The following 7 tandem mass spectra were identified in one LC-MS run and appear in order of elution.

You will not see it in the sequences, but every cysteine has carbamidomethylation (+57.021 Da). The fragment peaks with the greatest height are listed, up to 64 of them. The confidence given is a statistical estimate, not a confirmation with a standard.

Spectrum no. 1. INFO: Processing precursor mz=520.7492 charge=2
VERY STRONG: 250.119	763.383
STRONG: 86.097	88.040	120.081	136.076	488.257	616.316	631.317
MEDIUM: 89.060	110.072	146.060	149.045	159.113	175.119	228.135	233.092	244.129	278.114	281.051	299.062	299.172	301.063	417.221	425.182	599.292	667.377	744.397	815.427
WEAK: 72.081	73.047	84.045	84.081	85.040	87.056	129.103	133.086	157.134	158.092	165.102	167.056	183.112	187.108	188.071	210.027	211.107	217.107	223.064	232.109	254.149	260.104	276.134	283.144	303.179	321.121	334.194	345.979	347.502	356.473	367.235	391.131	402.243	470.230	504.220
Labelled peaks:
imm(Q-NH3): 84.045
a(1): 87.056
imm(F): 120.081
imm(Y): 136.076
y(1)-NH3: 158.092
y(1): 175.119
a(2): 250.119
b(2)-H2O: 260.104
int(FQ): 276.134
b(2): 278.114
y(3): 303.179
y(4): 417.221
b(3): 425.182
y(5): 488.257
y(6)-NH3: 599.292
y(6): 616.316
y(7): 763.383
Best match: NYFQANGAR
How sure: high
Precursor neutral mass: 1039.484 Da

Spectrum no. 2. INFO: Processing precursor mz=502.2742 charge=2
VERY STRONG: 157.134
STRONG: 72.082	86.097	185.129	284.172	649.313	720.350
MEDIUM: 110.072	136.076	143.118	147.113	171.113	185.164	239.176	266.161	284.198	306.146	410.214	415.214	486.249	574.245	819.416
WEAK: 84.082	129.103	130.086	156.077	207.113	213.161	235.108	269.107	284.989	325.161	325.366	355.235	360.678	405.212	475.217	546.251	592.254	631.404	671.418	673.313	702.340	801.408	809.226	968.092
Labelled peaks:
imm(V): 72.082
imm(K-NH3): 84.082
imm(L/I): 86.097
imm(H): 110.072
y(1)-H2O: 129.103
y(1)-NH3: 130.086
imm(Y): 136.076
int(VA-CO): 143.118
y(1): 147.113
a(2): 157.134
int(VA): 171.113
b(2): 185.129
int(LV-CO): 185.164
int(AY-CO): 207.113
int(LV): 213.161
int(AY): 235.108
y(2)-H2O: 266.161
int(MH): 269.107
y(2): 284.172
b(3): 284.198
int(AYA): 306.146
y(5)++: 325.161
b(4): 355.235
y(6)++: 360.678
int(VAYA): 405.212
y(7)++: 410.214
y(3): 415.214
y(4): 486.249
y(5): 649.313
y(6): 720.350
y(7): 819.416
Best match: ALVAYAMHK
How sure: high
Precursor neutral mass: 1002.534 Da

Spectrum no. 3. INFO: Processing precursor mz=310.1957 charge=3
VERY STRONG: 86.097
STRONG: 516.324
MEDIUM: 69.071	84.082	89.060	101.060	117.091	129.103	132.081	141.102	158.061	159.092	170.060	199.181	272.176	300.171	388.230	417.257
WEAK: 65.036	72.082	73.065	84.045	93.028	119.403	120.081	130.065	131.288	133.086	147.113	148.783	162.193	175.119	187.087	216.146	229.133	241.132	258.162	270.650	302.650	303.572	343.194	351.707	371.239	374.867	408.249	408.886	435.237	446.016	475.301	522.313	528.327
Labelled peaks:
imm(V): 72.082
imm(K-NH3): 84.082
imm(L/I): 86.097
y(1)-H2O: 129.103
y(1): 147.113
imm(W): 159.092
a(2): 199.181
int(LW-CO): 272.176
int(LW): 300.171
y(5)-NH3++: 343.194
y(5)++: 351.707
y(6)++: 408.249
y(3): 417.257
y(4): 516.324
Best match: ILWVNRK
How sure: high
Precursor neutral mass: 927.565 Da

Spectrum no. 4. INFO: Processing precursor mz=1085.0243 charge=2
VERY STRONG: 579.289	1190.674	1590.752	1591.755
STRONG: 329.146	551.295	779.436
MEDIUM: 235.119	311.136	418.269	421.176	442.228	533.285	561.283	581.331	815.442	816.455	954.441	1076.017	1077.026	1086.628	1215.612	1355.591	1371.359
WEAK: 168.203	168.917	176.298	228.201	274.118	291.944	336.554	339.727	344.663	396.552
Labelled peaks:
b(3)-H2O: 311.136
b(3): 329.146
y(4): 418.269
b(4): 442.228
a(5): 551.295
b(5)-H2O: 561.283
b(5): 579.289
y(5): 581.331
y(7): 815.442
b(8): 954.441
p-H2O++: 1076.017
y(11): 1215.612
y(14): 1590.752
y(14) 13C: 1591.755
Best match: EAQLHPYDGQTNPHYTGLK
How sure: fairly high
Precursor neutral mass: 2168.034 Da

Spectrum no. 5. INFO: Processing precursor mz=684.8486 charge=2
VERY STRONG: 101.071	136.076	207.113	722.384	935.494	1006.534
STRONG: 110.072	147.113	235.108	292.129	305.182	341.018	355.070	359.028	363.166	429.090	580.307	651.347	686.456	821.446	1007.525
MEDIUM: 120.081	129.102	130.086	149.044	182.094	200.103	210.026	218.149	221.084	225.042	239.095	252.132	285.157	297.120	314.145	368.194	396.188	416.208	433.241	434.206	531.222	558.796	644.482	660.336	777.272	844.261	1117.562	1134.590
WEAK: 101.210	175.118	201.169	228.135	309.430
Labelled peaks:
imm(Q): 101.071
imm(F): 120.081
y(1)-H2O: 129.102
y(1)-NH3: 130.086
imm(Y): 136.076
y(1): 147.113
int(QA): 200.103
a(2): 207.113
y(2): 218.149
b(2): 235.108
int(ANV): 285.157
int(YQ): 292.129
y(3): 305.182
int(QAN): 314.145
b(3): 363.166
y(4): 433.241
b(4): 434.206
b(5)-NH3: 531.222
y(11)-H2O++: 558.796
y(5): 580.307
y(6): 651.347
y(7): 722.384
y(8): 821.446
y(9): 935.494
y(10): 1006.534
y(11)-NH3: 1117.562
y(11): 1134.590
Best match: AYQANVAAFQSAK
How sure: high
Precursor neutral mass: 1367.683 Da

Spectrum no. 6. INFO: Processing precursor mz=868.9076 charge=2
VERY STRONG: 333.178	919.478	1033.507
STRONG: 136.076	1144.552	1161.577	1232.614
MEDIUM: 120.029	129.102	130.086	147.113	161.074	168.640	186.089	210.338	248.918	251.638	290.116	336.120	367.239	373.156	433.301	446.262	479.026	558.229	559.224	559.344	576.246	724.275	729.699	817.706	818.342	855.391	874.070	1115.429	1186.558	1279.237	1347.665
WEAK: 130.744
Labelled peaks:
y(1)-H2O: 129.102
y(1)-NH3: 130.086
y(1): 147.113
a(2): 161.074
int(NA): 186.089
b(3): 290.116
y(3): 333.178
b(4)-H2O: 373.156
y(4): 446.262
b(6)-H2O: 558.229
b(6)-NH3: 559.224
y(5): 559.344
b(6): 576.246
b(8): 818.342
y(9): 919.478
y(10): 1033.507
y(11)-NH3: 1144.552
y(11): 1161.577
y(12): 1232.614
Best match: GMTTNAQNGTSDLLGEK
How sure: high
Precursor neutral mass: 1735.801 Da

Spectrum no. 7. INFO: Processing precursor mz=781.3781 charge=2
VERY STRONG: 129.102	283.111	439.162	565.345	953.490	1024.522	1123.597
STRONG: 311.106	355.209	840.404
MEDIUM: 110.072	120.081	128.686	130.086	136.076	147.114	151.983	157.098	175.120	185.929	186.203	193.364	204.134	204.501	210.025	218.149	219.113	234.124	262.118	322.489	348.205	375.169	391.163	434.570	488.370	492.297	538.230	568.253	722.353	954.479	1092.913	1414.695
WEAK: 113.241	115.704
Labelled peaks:
imm(H): 110.072
y(1)-H2O: 129.102
y(1)-NH3: 130.086
imm(Y): 136.076
y(1): 147.114
y(2): 218.149
a(2): 283.111
b(2): 311.106
int(PIH): 348.205
y(3): 355.209
b(3)-CH4SO: 375.169
b(3): 439.162
b(4): 538.230
y(5): 565.345
b(6): 722.353
y(7): 840.404
y(8): 953.490
y(9): 1024.522
y(10): 1123.597
y(12): 1414.695
Best match: M[Oxidation]YQVAICDPIHAK
How sure: high
Precursor neutral mass: 1560.742 Da

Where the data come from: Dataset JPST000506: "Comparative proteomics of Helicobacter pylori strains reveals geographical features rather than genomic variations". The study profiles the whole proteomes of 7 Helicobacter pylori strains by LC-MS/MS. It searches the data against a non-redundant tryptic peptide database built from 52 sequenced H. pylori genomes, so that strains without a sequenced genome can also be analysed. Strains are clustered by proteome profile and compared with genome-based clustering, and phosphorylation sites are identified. Conditions of this sample: organism: Helicobacter pylori. Protease: trypsin.